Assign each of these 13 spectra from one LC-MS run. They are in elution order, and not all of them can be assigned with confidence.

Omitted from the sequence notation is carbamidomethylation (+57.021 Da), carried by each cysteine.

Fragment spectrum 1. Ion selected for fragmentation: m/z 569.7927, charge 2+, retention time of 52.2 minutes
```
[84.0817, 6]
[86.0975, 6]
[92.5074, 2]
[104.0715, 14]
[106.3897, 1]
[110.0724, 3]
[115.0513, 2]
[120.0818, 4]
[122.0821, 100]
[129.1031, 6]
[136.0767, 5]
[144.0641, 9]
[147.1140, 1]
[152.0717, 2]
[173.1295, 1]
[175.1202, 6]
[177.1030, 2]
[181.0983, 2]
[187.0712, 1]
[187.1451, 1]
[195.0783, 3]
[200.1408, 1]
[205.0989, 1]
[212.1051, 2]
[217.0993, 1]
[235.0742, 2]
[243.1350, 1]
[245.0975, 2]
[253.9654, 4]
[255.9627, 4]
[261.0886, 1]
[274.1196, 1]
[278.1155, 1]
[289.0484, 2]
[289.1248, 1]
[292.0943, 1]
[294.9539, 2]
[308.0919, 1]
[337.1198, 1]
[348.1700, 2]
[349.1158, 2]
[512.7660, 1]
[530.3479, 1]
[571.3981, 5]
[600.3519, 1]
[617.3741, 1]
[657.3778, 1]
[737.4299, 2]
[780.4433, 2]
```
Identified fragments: immonium L/I at 86.10; immonium Y at 136.08; y1 at 175.12; b2-NH3 at 195.08; b2 at 212.11; y8++ at 512.77; y4 at 530.35; y5-NH3 at 600.35; y5 at 617.37; y6 at 780.44
Assignment: NPM[Oxidation]YSK[Carbamyl]ALR
Est. probability: 40%
Other possibilities: something unlisted 60%

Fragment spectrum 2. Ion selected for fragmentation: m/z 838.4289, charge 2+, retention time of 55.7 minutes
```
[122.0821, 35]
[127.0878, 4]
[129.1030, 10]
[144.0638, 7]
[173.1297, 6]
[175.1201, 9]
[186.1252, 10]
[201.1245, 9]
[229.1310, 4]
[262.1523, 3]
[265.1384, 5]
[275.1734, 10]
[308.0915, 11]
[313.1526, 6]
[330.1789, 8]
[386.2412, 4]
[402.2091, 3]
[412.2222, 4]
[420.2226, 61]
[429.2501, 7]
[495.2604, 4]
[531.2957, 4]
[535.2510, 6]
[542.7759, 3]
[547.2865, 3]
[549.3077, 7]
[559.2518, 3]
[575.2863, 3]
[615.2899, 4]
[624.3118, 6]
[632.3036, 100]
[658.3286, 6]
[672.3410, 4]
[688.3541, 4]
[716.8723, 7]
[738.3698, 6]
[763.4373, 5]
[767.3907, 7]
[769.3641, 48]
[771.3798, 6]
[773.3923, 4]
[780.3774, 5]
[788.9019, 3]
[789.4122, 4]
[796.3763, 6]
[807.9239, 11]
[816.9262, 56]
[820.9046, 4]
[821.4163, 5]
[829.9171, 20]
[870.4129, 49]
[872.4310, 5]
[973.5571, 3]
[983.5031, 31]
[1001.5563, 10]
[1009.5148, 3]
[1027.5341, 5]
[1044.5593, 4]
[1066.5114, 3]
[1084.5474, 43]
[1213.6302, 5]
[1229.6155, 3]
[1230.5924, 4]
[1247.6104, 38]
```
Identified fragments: y1 at 175.12; int GK at 186.13; y2 at 262.15; y4-H2O at 402.21; b4-NH3 at 412.22; y4 at 420.22; b4 at 429.25; y5 at 535.25; y10++ at 542.78; b5-NH3 at 575.29; y11++ at 624.31; y6 at 632.30; y12++ at 688.35; y13++ at 716.87; y14++ at 767.39; y7 at 769.36; b7-NH3 at 789.41; prec-NH3++ at 829.92; y8 at 870.41; y9 at 983.50; b9-NH3 at 1027.53; b9 at 1044.56; y10 at 1084.55; y11-NH3 at 1230.59; y11 at 1247.61
Assignment: [Carbamyl]-VTGKYTLTHPDGTSR
Est. probability: 40%
Other possibilities: VTGK[Carbamyl]YTLTHPDGTSR 40%; something unlisted 20%
The fragments leave the site open.

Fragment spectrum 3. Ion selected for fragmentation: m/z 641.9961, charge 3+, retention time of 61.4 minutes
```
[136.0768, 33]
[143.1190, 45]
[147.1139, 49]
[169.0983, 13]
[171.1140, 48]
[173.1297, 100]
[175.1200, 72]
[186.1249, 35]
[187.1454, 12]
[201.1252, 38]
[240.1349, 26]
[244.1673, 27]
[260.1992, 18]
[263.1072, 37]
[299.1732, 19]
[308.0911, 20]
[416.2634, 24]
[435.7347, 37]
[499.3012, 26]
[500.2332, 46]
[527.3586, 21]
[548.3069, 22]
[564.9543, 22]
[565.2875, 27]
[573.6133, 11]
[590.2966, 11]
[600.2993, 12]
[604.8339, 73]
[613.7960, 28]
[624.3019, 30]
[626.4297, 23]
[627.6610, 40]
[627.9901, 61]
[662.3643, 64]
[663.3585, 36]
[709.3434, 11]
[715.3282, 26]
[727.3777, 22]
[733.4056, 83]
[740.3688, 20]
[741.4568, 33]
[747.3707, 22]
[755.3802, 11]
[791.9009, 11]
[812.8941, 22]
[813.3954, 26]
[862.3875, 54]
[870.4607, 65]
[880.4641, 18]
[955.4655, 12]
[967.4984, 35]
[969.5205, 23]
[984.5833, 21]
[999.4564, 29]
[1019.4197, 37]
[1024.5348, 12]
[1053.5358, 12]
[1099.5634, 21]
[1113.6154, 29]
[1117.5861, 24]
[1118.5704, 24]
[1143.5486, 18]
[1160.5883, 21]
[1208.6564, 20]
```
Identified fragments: immonium Y at 136.08; a2 at 143.12; b2 at 171.11; y1 at 175.12; int PAA at 240.13; y8++ at 435.73; y5 at 499.30; b6 at 600.30; y12++ at 604.83; y6 at 662.36; b7 at 715.33; y7 at 733.41; y15++ at 755.38; y16++ at 812.89; y16++ iso1 at 813.40; y8 at 870.46; b11 at 1053.54; y12 at 1208.66
Assignment: IGKDDADPAAVHAYGPGLR isolated at M+1
Est. probability: 90%
Other possibilities: none
Taxon: Ixodes scapularis

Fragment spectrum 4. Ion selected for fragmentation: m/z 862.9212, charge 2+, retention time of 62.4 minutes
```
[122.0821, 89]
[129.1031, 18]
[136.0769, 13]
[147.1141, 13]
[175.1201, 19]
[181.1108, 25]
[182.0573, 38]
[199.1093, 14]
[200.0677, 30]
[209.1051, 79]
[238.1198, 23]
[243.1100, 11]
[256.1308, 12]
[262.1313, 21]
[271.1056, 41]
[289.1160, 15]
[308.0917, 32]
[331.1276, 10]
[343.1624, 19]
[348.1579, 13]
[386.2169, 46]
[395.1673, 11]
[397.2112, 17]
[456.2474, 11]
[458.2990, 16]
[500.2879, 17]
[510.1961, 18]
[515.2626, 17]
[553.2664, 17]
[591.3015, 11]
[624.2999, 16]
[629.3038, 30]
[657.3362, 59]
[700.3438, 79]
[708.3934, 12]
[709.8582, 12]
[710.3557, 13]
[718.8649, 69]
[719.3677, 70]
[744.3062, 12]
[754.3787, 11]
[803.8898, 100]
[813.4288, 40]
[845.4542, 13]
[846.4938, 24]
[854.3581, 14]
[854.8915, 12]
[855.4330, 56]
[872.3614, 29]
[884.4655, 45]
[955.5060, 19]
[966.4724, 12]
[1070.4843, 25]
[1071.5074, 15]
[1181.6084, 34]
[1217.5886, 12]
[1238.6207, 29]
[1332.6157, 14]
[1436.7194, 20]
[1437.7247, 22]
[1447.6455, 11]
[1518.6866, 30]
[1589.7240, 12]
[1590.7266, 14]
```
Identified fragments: y1 at 175.12; b2-H2O at 200.07; int SAP-H2O at 238.12; int SAP at 256.13; b3-H2O at 271.11; b3 at 289.12; y3 at 386.22; y4 at 515.26; int PTGPEA at 553.27; y11++ at 591.30; y5 at 629.30; y6 at 700.34; y14-H2O++ at 709.86; y14-NH3++ at 710.36; y14++ at 718.86; y14++ iso1 at 719.37; y15++ at 754.38; y7 at 813.43; y8 at 884.47; y9 at 955.51; y11 at 1181.61; y12 at 1238.62; y14 at 1436.72; y14 iso1 at 1437.72
Assignment: [Carbamyl]-SSAPTGPEAAIANEPNR
Est. probability: 85%
Other possibilities: something unlisted 15%
Taxon: Ixodes scapularis

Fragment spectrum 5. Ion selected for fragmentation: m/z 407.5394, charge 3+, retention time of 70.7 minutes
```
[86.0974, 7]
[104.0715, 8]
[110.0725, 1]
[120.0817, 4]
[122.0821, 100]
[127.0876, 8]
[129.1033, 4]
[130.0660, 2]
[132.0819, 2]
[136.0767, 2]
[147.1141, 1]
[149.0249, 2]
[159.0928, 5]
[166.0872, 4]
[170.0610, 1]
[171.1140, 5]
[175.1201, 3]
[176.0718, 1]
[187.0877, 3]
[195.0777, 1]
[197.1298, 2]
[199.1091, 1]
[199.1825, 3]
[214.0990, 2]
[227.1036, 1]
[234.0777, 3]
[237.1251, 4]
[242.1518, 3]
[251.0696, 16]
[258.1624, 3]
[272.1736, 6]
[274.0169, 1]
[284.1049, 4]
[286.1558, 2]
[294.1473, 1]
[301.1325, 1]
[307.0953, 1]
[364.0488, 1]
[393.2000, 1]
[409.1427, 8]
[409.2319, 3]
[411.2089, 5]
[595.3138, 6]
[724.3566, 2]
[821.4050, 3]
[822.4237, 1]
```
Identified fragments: immonium H at 110.07; immonium W at 159.09; y1 at 175.12; a2 at 258.16; y2 at 272.17; b2 at 286.16; y3 at 409.23; y6++ at 411.21; y4 at 595.31; y5 at 724.36; y6 at 821.41
Assignment: VWNPEWHPR
Est. probability: 98%
Other possibilities: none
Taxon: Ixodes scapularis; Cleavage: one end was not made by the enzyme

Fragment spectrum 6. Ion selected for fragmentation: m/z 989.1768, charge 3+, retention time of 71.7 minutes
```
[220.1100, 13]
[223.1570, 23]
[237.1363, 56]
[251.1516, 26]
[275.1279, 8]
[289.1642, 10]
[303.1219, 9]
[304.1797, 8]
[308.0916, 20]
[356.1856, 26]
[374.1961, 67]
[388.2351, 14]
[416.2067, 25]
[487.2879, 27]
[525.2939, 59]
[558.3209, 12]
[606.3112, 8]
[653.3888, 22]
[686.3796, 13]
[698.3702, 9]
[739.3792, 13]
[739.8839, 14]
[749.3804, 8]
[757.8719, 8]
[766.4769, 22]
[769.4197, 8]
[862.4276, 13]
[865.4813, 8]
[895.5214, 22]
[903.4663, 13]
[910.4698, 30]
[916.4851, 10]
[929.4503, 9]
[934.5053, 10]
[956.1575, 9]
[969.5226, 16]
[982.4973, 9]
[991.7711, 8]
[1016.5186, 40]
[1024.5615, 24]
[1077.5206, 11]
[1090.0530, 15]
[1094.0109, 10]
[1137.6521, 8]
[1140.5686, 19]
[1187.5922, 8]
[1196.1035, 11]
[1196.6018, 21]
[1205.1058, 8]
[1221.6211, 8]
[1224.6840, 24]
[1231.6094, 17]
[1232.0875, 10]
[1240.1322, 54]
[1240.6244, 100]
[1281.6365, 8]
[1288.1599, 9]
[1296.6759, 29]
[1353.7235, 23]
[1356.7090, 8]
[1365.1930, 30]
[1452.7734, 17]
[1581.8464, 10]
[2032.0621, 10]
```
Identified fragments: int HI-CO at 223.16; b2 at 237.14; int HI at 251.15; int HH at 275.13; y2 at 289.16; b3-H2O at 356.19; b3 at 374.20; y3 at 388.24; b4 at 487.29; y4 at 525.29; b5 at 558.32; y5 at 653.39; b6 at 686.38; y6 at 766.48; b7-H2O at 769.42; b15-H2O++ at 862.43; y7 at 895.52; y15++ at 903.47; y23+++ at 910.47; b8-H2O at 916.49; b8 at 934.51; y24+++ at 956.16; y17++ at 1016.52; y8 at 1024.56; y18++ at 1090.05; y9 at 1137.65; y19++ at 1140.57; y20-NH3++ at 1196.10; y20-NH3++ iso1 at 1196.60; y10 at 1224.68; y21-NH3++ at 1231.61; y21++ at 1240.13; y21++ iso1 at 1240.62; y22-NH3++ at 1288.16; y22++ at 1296.68; y11 at 1353.72; y23++ at 1365.19; y12 at 1452.77; y13 at 1581.85
Assignment: VHHIAQTFPESHEVESLEELKHVNR
Est. probability: 75%
Other possibilities: something unlisted 25%

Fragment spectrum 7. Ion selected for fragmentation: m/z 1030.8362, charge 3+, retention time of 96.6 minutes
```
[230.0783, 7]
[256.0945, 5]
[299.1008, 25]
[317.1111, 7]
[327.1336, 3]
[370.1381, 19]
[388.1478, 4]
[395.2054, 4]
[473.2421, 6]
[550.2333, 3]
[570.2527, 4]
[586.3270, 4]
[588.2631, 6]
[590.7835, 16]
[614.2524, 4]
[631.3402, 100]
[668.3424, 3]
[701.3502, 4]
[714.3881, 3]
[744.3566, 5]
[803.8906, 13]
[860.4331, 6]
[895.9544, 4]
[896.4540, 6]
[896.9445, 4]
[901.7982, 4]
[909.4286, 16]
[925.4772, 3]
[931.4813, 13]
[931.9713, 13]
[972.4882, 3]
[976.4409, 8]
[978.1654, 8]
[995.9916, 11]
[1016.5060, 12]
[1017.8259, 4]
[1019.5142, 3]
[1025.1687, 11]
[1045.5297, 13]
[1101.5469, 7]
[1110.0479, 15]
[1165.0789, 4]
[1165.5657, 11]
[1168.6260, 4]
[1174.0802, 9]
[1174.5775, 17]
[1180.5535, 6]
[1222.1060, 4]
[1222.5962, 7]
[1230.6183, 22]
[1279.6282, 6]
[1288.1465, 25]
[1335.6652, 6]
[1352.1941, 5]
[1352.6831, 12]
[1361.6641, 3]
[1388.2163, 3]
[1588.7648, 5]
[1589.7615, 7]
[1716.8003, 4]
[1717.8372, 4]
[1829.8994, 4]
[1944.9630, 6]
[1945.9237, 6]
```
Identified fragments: b2 at 230.08; b3-H2O at 299.10; b3 at 317.11; b4-H2O at 370.14; b4 at 388.15; y3 at 395.21; int DRDY at 550.23; y9++ at 590.78; b6-NH3 at 614.25; y5 at 631.34; b7 at 744.36; y13++ at 803.89; y14++ at 860.43; y15++ at 895.95; y15++ iso1 at 896.45; y7 at 909.43; y16++ at 931.48; y26+++ at 978.17; y17++ at 995.99; prec-NH3+++ at 1025.17; y18++ at 1045.53; y19-NH3++ at 1101.55; y19++ at 1110.05; y20-H2O++ at 1165.08; y20-NH3++ at 1165.57; y20++ at 1174.08; y20++ iso1 at 1174.58; y9 at 1180.55; y21-NH3++ at 1222.11; y21++ at 1230.62; y22-NH3++ at 1279.63; y22++ at 1288.15; y23++ at 1352.19; y13-H2O at 1588.76; y13-NH3 at 1589.76
Assignment: [Carbamyl]-DASAKDLQEVEAALPITDRDYDHVYGR
Est. probability: 90%
Other possibilities: none

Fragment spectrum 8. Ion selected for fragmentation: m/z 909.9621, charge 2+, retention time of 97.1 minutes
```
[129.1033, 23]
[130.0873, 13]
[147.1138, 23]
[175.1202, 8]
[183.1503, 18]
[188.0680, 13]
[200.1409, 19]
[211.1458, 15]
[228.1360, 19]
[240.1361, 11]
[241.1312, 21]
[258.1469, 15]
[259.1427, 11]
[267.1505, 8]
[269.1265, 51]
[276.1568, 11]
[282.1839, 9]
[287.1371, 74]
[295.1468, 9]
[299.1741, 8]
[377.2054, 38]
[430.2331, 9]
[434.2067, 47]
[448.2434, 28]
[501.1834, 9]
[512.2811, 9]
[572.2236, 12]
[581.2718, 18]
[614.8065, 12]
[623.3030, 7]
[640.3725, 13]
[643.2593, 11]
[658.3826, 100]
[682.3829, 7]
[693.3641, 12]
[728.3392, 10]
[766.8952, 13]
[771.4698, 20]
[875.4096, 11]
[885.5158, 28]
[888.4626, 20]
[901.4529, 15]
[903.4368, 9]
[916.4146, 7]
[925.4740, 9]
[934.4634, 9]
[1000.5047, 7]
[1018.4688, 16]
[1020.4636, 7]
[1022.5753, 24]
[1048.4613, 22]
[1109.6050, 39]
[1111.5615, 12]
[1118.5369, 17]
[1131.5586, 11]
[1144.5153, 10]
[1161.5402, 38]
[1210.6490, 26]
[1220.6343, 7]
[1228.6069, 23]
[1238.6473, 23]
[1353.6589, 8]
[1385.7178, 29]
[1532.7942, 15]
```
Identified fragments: y1-H2O at 129.10; y1-NH3 at 130.09; y1 at 147.11; int LP-CO at 183.15; b2 at 188.07; int NL-CO at 200.14; int LP at 211.15; int NL at 228.14; y2-H2O at 258.15; a3 at 259.14; int FF-CO at 267.15; b3-H2O at 269.13; y2 at 276.16; int PLA at 282.18; b3 at 287.14; int FF at 295.15; y3 at 377.21; y4-H2O at 430.23; b4 at 434.21; y4 at 448.24; b5 at 581.27; y6-H2O at 640.37; y6 at 658.38; y12++ at 693.36; y13++ at 766.90; y7 at 771.47; y8 at 885.52; prec-NH3++ at 901.45; a9 at 1020.46; y9 at 1022.58; b9 at 1048.46; y10 at 1109.61; b10-NH3 at 1144.52; b10 at 1161.54; y11-H2O at 1220.63; y11 at 1238.65; b12-H2O at 1353.66; y12 at 1385.72; y13 at 1532.79
Assignment: [Carbamyl]-GSVFFESHNLPLATEK
Est. probability: 90%
Other possibilities: none

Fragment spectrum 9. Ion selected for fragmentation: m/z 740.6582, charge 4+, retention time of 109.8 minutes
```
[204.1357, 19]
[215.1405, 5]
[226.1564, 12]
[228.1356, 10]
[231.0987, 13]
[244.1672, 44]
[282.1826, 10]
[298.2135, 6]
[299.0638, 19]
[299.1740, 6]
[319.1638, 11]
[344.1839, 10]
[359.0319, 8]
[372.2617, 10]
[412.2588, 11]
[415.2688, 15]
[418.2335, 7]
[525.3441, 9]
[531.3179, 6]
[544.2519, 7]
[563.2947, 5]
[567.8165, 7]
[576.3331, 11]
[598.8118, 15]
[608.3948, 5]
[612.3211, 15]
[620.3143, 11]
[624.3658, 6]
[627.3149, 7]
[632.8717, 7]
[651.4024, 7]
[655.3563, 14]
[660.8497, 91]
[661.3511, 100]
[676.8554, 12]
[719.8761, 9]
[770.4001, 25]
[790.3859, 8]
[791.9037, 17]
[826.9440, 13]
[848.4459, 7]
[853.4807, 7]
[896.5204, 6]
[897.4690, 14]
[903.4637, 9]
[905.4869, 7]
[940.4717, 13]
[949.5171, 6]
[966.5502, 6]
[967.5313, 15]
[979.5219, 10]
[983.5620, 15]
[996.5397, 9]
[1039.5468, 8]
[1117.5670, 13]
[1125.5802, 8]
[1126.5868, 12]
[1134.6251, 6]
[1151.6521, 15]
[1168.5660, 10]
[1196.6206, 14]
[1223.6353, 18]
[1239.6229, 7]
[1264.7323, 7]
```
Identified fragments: none made
Assignment: unassigned

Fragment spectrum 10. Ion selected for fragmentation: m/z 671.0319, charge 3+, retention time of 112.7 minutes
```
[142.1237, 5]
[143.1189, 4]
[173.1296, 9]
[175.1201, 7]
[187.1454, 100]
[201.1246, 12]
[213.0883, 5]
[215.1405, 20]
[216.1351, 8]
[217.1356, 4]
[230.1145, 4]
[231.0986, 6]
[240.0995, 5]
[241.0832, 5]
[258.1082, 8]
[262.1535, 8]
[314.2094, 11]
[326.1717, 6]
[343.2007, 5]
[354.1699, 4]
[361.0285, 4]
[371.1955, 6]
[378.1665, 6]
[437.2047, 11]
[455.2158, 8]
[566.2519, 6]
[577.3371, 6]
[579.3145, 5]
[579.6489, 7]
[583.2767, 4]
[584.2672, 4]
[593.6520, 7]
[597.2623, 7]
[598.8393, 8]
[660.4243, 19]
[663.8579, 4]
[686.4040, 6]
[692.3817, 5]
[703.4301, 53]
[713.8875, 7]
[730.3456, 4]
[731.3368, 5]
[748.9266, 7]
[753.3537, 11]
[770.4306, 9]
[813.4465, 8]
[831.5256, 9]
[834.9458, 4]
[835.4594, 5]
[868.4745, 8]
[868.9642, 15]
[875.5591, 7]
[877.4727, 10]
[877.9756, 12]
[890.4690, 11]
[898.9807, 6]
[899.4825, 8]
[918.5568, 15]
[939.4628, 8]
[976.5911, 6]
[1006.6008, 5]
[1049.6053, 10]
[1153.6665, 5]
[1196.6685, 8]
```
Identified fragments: y1 at 175.12; a2 at 187.15; int TE-H2O at 213.09; b2 at 215.14; int SK at 216.14; int QE-CO at 230.11; int TE at 231.10; int QE-H2O at 240.10; int QE at 258.11; b3-NH3 at 326.17; b3 at 343.20; int IQE at 371.20; int TEF at 378.17; b4-NH3 at 455.22; y9++ at 598.84; y5-NH3 at 686.40; y5 at 703.43; y11++ at 713.89; y12++ at 770.43; y6 at 831.53; y13++ at 834.95; y14-NH3++ at 890.47; y14++ at 898.98; y14++ iso1 at 899.48; y7 at 918.56; y8 at 1049.61; y9 at 1196.67
Assignment: TIQELTEFMSKPFK[Carbamyl]IR
Est. probability: 80%
Other possibilities: something unlisted 20%

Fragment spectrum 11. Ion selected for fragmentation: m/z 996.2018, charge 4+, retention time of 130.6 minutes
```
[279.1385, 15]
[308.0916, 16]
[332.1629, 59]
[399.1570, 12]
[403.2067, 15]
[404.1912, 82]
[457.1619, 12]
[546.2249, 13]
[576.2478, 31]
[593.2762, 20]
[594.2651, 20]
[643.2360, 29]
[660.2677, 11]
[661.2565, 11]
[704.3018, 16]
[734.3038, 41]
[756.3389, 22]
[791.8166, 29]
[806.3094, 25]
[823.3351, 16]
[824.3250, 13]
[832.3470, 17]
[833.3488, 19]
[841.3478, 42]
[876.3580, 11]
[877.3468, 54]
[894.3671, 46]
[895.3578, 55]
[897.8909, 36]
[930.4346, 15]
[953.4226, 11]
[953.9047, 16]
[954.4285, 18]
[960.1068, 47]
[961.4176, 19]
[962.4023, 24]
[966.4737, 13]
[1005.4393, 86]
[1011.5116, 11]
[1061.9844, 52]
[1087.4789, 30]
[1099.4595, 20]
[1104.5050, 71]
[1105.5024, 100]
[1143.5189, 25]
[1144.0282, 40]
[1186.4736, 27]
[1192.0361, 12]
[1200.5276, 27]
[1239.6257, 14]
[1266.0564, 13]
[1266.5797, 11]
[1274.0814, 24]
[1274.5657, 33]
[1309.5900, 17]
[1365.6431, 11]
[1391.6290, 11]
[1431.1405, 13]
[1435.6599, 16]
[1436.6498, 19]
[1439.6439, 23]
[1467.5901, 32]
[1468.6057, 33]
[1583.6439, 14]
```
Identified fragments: int YAP at 332.16; int GPDE at 399.16; y4 at 404.19; b5 at 546.22; y6 at 576.25; int PYAFN at 593.28; b6-NH3 at 643.24; b6 at 660.27; y7 at 704.30; y14++ at 734.30; int PYAFNY at 756.34; y15++ at 791.82; b7-NH3 at 806.31; b7 at 823.34; y16-H2O++ at 832.35; y8 at 833.35; y16++ at 841.35; b8-H2O at 876.36; b8-NH3 at 877.35; b8 at 894.37; y17++ at 897.89; y18-NH3++ at 953.42; y26+++ at 960.11; y9 at 962.40; y19++ at 1005.44; y20++ at 1061.98; b10-NH3 at 1087.48; y10 at 1099.46; b10 at 1104.51; y21++ at 1143.52; y21++ iso1 at 1144.03; y11 at 1186.47; y22-NH3++ at 1192.04; y22++ at 1200.53; y23++ at 1274.08; y24++ at 1309.59; y26-NH3++ at 1431.14; b13 at 1435.66; y26++ at 1439.64; y14 at 1467.59; y14 iso1 at 1468.61
Assignment: FGPDENYAPIPYAFNYLSQLVDGSHSHEEQGDGN[Deamidated]GR
Est. probability: 90%
Other possibilities: none
Taxon: Ixodes scapularis

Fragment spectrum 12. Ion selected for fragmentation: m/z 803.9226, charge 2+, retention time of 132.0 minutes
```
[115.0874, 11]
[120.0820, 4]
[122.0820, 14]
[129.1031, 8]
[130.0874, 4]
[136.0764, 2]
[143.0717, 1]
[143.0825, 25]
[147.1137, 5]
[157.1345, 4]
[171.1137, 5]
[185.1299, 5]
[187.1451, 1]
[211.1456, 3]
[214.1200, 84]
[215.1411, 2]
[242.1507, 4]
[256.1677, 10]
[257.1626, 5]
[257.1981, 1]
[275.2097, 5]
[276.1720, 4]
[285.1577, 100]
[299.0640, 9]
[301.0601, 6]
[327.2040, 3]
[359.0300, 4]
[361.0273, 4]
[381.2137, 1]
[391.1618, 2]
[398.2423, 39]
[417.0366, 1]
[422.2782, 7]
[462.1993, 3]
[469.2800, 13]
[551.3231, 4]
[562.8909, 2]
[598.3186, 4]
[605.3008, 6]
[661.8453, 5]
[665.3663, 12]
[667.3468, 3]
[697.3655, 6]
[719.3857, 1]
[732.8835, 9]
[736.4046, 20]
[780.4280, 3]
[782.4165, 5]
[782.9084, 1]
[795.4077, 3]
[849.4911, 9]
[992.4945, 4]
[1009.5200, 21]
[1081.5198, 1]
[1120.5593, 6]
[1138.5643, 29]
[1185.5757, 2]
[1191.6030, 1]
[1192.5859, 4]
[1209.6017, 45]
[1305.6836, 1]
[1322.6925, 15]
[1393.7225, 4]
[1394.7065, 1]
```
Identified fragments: a1 at 115.09; immonium F at 120.08; y1-H2O at 129.10; y1-NH3 at 130.09; b1 at 143.08; y1 at 147.11; int AL-CO at 157.13; int AL at 185.13; b2 at 214.12; int AAL at 256.17; a3 at 257.16; y2-H2O at 257.20; y2 at 275.21; int FK at 276.17; b3 at 285.16; int AALA at 327.20; int NEF at 391.16; b4 at 398.24; y3 at 422.28; int ANEF at 462.20; b5 at 469.28; y4 at 551.32; b6 at 598.32; y10++ at 605.30; y11++ at 661.85; y5 at 665.37; y12++ at 697.37; y13++ at 732.88; y6 at 736.40; prec-NH3++ at 795.41; y7 at 849.49; y8-NH3 at 992.49; y8 at 1009.52; y9-H2O at 1120.56; y9 at 1138.56; b11 at 1185.58; y10 at 1209.60; y11 at 1322.69; y12 at 1393.72
Assignment: [Carbamyl]-VAALAECIANEFKK
Est. probability: 90%
Other possibilities: none
Taxon: Ixodes scapularis

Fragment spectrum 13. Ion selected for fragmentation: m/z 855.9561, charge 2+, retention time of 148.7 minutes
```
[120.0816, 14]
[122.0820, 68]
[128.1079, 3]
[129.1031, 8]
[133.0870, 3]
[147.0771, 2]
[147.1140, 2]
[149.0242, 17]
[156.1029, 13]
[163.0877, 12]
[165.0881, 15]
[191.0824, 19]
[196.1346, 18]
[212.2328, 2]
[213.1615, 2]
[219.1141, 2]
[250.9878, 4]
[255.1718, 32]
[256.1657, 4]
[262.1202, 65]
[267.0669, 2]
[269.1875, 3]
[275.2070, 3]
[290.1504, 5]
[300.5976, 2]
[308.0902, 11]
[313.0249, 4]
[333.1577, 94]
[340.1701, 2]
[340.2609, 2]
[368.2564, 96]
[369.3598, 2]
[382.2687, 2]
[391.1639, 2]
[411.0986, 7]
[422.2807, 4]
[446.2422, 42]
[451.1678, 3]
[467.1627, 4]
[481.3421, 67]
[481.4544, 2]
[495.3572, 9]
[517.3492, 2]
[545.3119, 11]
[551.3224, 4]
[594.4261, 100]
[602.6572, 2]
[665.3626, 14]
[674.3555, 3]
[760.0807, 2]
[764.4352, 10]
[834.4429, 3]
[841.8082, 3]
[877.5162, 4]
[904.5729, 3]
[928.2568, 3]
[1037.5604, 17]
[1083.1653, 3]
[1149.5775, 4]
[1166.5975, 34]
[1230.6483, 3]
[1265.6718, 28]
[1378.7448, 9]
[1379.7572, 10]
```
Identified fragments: immonium F at 120.08; y1-H2O at 129.10; y1 at 147.11; a1 at 163.09; b1 at 191.08; int LV at 213.16; int AAL at 256.17; b2 at 262.12; y2 at 275.21; b3 at 333.16; int NEF at 391.16; y3 at 422.28; b4 at 446.24; b5 at 545.31; y4 at 551.32; y5 at 665.36; b6 at 674.36; y6 at 764.44; y7 at 877.52; y8 at 1037.56; y9-NH3 at 1149.58; y9 at 1166.60; y10 at 1265.67; y11 at 1378.74; y11 iso1 at 1379.76
Assignment: [Carbamyl]-FAALVECIVNEFKK
Est. probability: 90%
Other possibilities: none
Taxon: Ixodes scapularis

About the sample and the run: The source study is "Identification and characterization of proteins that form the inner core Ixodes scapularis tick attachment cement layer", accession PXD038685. Organisms in this study: Ixodes scapularis and Oryctolagus cuniculus. Recorded for this sample: extract: urea protein extract, trypsin digest. Enzyme used for proteolysis: trypsin. Data acquired on Q Exactive HF.